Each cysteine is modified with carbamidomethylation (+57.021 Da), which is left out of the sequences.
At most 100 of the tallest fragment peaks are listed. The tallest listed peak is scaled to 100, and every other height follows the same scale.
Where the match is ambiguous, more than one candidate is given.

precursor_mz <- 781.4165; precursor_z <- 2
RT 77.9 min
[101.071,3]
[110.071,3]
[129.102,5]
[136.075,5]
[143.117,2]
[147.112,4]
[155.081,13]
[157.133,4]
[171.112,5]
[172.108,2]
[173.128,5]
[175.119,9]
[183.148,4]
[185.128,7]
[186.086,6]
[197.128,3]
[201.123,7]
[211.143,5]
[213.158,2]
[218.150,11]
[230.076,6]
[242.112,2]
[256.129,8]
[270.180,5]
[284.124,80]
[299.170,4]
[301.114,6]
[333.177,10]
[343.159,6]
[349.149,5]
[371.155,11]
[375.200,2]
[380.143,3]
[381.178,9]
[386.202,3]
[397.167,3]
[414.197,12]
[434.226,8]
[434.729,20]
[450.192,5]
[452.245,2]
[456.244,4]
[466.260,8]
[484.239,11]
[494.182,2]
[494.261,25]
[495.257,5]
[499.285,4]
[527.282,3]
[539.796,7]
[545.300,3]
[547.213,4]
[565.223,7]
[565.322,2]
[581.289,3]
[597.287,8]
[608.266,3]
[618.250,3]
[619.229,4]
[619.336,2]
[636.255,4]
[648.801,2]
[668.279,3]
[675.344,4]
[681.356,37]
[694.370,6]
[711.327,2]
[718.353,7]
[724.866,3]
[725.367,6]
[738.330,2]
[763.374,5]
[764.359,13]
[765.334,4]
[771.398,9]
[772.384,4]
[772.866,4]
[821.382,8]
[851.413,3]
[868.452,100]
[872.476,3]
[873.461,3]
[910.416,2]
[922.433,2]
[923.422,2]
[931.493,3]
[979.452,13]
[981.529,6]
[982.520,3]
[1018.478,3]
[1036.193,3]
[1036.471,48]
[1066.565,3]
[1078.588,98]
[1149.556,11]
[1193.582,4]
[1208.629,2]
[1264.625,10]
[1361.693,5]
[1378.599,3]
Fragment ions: y1 +R 175.119, y5 545.300, y7 +PE 771.398, y7(2+) 386.202, y8 +P 868.452, y8(2+) 434.729, y9 +L 981.529, y10 +P 1078.588, y10(2+) 539.796, y13 +PGE 1361.693, y13(2+) 681.356, y14(2+) +S 724.866, b2 +IS 201.123, b5 +PGE 484.239, b6 +P 581.289, b7 +L 694.370, y8-NH3 851.413, a2 173.128, a3 270.180, a5 456.244, internal SPG 242.112, internal PGE 284.124, internal SPGE 371.155, internal PGEP 381.178, internal PGEPL 494.261, internal PEGEIA 597.287
Best hit: ISPGEPLPPEGEIAR
Match confidence: 99%
Modifications: none
Formula: C69H112N18O23
Calculated mass: 1560.8148 Da
Error: +2.4 ppm
Share of listed intensity explained: 55%
Bonds covered: 8 of 14
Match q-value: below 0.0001
Precursor neutral mass: 1560.818 Da
Looks chimeric with: IANDLGGTSDMLAER, charge 2, m/z 781.88; its peaks: b2 185.128, b3 299.170, y3 375.200, b4 414.197, b5 527.282, y7 821.382, y8 922.433, y9 979.452, y10 1036.471, y11 1149.556

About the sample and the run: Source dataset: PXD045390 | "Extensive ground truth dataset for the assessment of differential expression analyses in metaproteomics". The protein sample was treated with trypsin for digestion. Recorded with HCD fragmentation (instrument: Orbitrap Exploris 480).